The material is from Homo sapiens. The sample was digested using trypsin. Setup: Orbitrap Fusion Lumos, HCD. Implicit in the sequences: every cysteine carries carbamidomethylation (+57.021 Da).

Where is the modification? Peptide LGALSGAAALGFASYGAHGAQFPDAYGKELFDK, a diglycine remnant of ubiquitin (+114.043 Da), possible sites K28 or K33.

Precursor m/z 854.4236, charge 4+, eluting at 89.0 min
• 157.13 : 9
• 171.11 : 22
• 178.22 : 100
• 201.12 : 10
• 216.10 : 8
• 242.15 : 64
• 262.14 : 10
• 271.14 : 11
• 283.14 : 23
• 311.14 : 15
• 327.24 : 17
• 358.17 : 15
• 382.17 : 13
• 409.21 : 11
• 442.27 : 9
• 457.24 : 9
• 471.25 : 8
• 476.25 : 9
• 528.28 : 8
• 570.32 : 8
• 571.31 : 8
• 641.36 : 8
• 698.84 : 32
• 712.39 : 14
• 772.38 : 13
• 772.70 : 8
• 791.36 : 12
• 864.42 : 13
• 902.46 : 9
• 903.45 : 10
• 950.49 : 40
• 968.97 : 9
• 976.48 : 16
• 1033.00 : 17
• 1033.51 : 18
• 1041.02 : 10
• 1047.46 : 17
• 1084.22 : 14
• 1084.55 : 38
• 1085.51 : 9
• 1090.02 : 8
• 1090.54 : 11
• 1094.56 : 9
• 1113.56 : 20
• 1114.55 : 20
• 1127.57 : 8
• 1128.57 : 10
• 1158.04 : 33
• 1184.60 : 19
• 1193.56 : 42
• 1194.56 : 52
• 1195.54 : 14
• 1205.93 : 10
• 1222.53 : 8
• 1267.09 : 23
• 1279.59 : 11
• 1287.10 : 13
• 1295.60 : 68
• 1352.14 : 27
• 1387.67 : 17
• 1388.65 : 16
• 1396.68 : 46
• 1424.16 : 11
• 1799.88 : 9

Site assignment: K28 (LGALSGAAALGFASYGAHGAQFPDAYGK(+114.04)ELFDK). On the basis of y2 at 262.14 and y3 at 409.21, the site that fits is K28, not K33.

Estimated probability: 0.99
What each peak is:
ion	m/z
b2	171.11
int(LS)	201.12
int(SGA)	216.10
b3	242.15
y2	262.14
int(GAAA)	271.14
y3	409.21
b7	570.32
b8	641.36
y11^2	698.84
b9	712.39
y12^2	772.38
y7	950.49
y16^2	968.97
y18^2	1033.00
y8	1113.56
y20^2	1158.04
y9	1184.60
y21^2	1193.56
y22^2	1267.09
y23-NH3^2	1287.10
y23^2	1295.60
y24^2	1352.14
y25^2	1387.67
y11	1396.68
y15	1799.88